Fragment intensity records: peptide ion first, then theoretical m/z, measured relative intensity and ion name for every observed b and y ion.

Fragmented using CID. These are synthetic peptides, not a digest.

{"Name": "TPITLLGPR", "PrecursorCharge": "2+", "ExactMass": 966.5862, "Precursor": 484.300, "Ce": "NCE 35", "mass_to_charge": [175.119, 199.108, 272.172, 312.192, 328.708, 329.193, 385.250, 413.239, 433.777, 442.277, 526.324, 555.361, 639.408, 656.409, 696.429, 769.493, 866.546], "intensity": [30, 140, 120, 260, 30, 999, 170, 150, 899, 609, 170, 480, 380, 969, 50, 549, 40], "label": ["y1", "b2", "y2", "b3", "y6^2", "y3", "y7^2", "b4", "y8^2", "y4", "b5", "y5", "b6", "y6", "b7", "y7", "y8"]}

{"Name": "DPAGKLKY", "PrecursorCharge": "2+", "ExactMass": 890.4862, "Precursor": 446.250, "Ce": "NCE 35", "mass_to_charge": [182.081, 213.087, 284.124, 310.176, 340.211, 341.146, 355.713, 388.737, 423.260, 469.241, 582.325, 608.377, 679.414, 710.420], "intensity": [50, 30, 40, 10, 50, 20, 70, 999, 20, 10, 30, 80, 50, 60], "label": ["y1", "b2", "b3", "y2", "y6^2", "b4", "b7^2", "y7^2", "y3", "b5", "b6", "y5", "y6", "b7"]}

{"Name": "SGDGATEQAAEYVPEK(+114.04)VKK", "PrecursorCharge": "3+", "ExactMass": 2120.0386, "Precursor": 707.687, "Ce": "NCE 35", "mass_to_charge": [260.088, 317.109, 388.146, 421.758, 471.293, 489.194, 552.824, 617.346, 618.237, 652.864, 752.412, 817.332, 842.509, 867.457, 874.392, 902.976, 931.486, 989.000, 1017.412], "intensity": [30, 10, 40, 70, 40, 20, 10, 30, 20, 30, 100, 330, 90, 999, 40, 80, 170, 60, 10], "label": ["b3", "b4", "b5", "y6^2", "y7^2", "b6", "y8^2", "y9^2", "b7", "y10^2", "y12^2", "b9", "y6", "y14^2", "b16^2", "y15^2", "y16^2", "y17^2", "b11"]}

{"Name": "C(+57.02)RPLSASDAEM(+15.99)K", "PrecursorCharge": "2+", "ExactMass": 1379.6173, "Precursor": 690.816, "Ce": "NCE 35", "mass_to_charge": [294.148, 317.139, 494.228, 544.245, 614.308, 617.763, 772.377, 887.404, 958.441, 1064.493, 1087.484, 1234.519], "intensity": [250, 166, 500, 83, 166, 166, 83, 999, 250, 250, 833, 166], "label": ["y2", "b2", "y4", "b10^2", "b5", "b11^2", "b7", "b8", "b9", "y10", "b10", "b11"]}

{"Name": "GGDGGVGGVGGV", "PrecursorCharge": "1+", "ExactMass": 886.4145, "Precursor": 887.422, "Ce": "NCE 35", "mass_to_charge": [388.219, 443.188, 445.241, 500.210, 544.309, 557.231, 601.330, 656.300, 658.352, 713.321, 770.343, 773.379, 830.400], "intensity": [73, 54, 291, 91, 91, 145, 164, 926, 91, 436, 999, 145, 73], "label": ["y5", "b6", "y6", "b7", "y7", "b8", "y8", "b9", "y9", "b10", "b11", "y10", "y11"]}

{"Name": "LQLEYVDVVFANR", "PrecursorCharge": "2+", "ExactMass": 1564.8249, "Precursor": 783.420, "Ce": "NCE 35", "mass_to_charge": [242.150, 289.162, 353.206, 355.234, 360.199, 410.719, 460.253, 484.277, 507.267, 541.785, 606.336, 647.340, 662.848, 705.404, 726.878, 746.408, 820.431, 861.435, 919.500, 960.504, 1059.572, 1082.563, 1206.641, 1211.605, 1277.678, 1324.690, 1391.721], "intensity": [200, 80, 10, 130, 190, 30, 20, 180, 999, 70, 609, 230, 80, 340, 250, 509, 869, 170, 699, 410, 609, 889, 190, 500, 150, 849, 60], "label": ["b2", "y2", "y6^2", "b3", "y3", "y7^2", "y8^2", "b4", "y4", "y9^2", "y5", "b5", "y11^2", "y6", "y12^2", "b6", "y7", "b7", "y8", "b8", "b9", "y9", "b10", "y10", "b11", "y11", "b12"]}

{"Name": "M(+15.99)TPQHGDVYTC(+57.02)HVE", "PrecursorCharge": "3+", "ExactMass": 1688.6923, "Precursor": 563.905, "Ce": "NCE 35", "mass_to_charge": [247.129, 249.090, 323.137, 384.188, 392.158, 404.668, 441.692, 454.203, 474.202, 511.716, 523.224, 540.227, 544.218, 573.748, 608.756, 645.266, 668.282, 672.786, 721.312, 722.293, 771.827, 783.309, 808.329, 882.377, 907.398, 1022.425, 1045.441, 1079.446], "intensity": [40, 110, 70, 50, 60, 210, 100, 60, 20, 30, 50, 50, 210, 20, 60, 400, 20, 20, 749, 999, 260, 40, 370, 110, 70, 10, 10, 30], "label": ["y2", "b2", "y5^2", "y3", "b7^2", "y6^2", "b8^2", "y7^2", "b4", "y8^2", "b9^2", "y9^2", "y4", "b10^2", "y10^2", "y5", "b6", "y11^2", "y12^2", "b12^2", "b13^2", "b7", "y6", "b8", "y7", "y8", "b9", "y9"]}

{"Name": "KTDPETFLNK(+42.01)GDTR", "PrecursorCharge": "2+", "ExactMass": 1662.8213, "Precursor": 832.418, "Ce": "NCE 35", "mass_to_charge": [276.167, 345.177, 448.215, 571.272, 611.807, 618.321, 660.333, 672.320, 717.847, 732.363, 745.362, 768.370, 819.388, 845.448, 932.472, 992.516, 1046.515, 1093.564, 1216.621, 1222.606, 1273.642, 1319.659, 1388.669, 1434.686, 1489.717, 1535.734], "intensity": [200, 240, 40, 40, 10, 50, 140, 30, 30, 170, 10, 50, 30, 110, 50, 150, 20, 160, 30, 20, 10, 999, 440, 100, 20, 80], "label": ["y2", "b3", "y4", "b5", "y10^2", "y5", "y11^2", "b6", "y12^2", "y6", "b13^2", "y13^2", "b7", "y7", "b8", "y8", "b9", "y9", "b10", "y10", "b11", "y11", "b12", "y12", "b13", "y13"]}

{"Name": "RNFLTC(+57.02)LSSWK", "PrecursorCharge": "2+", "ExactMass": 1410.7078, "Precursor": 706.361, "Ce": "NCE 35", "mass_to_charge": [271.151, 310.674, 333.192, 390.689, 418.220, 420.224, 441.213, 453.237, 496.753, 497.755, 507.256, 531.304, 540.269, 571.289, 620.340, 628.311, 632.352, 633.308, 780.371, 792.382, 881.419, 905.466, 992.498, 994.503, 1079.530, 1141.571, 1255.614, 1265.609], "intensity": [40, 20, 400, 60, 60, 250, 10, 40, 60, 20, 360, 320, 40, 210, 100, 30, 260, 60, 170, 230, 220, 529, 509, 70, 999, 60, 140, 809], "label": ["b2", "y5^2", "y2", "y6^2", "b3", "y3", "y7^2", "b7^2", "b8^2", "y8^2", "y4", "b4", "b9^2", "y9^2", "y5", "y10^2", "b5", "b10^2", "y6", "b6", "y7", "b7", "b8", "y8", "b9", "y9", "y10", "b10"]}

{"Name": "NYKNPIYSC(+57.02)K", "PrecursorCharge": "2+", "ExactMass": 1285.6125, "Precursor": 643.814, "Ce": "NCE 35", "mass_to_charge": [307.143, 394.175, 406.208, 505.260, 520.251, 557.239, 586.792, 617.304, 670.323, 730.388, 767.376, 881.419, 893.452, 980.484, 1140.514], "intensity": [50, 240, 310, 10, 430, 290, 200, 30, 20, 130, 729, 999, 160, 40, 30], "label": ["y2", "y3", "b3", "y8^2", "b4", "y4", "y9^2", "b5", "y5", "b6", "y6", "y7", "b7", "b8", "b9"]}

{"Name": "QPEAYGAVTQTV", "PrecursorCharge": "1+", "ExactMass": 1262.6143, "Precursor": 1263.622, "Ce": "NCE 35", "mass_to_charge": [448.240, 547.309, 589.262, 618.346, 646.283, 675.367, 717.320, 816.389, 838.430, 909.468, 917.436, 1038.510, 1045.495, 1135.563, 1146.543], "intensity": [64, 64, 161, 32, 97, 226, 387, 999, 354, 258, 483, 129, 774, 193, 935], "label": ["y4", "y5", "b5", "y6", "b6", "y7", "b7", "b8", "y8", "y9", "b9", "y10", "b10", "y11", "b11"]}